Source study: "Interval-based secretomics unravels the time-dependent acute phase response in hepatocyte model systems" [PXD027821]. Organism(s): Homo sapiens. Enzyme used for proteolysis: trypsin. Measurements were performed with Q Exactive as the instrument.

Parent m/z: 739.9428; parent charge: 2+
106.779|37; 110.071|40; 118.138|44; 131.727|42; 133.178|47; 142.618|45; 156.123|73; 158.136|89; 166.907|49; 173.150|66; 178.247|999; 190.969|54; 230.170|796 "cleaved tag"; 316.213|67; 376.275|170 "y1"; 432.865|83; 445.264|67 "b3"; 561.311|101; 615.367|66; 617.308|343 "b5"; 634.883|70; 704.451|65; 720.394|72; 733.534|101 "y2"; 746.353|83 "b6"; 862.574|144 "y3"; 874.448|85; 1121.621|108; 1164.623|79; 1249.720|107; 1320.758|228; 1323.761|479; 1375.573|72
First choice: [+229.1629]-GGTGDEK[+229.1629]K[+229.1629]
Certainty: 0.95
Elemental formula: C55[13C]12H114N13[15N]3O20 | Theoretical neutral mass: 1477.8709 Da | From protein: Aminoacyl tRNA synthase complex-interacting multifunctional protein 1 (AIMP1, Q12904) | Position in protein: 115-122 | Organism: Homo sapiens | Observed mass: 1477.871 Da | Stretches of unproven order: G1-T3, G4-D5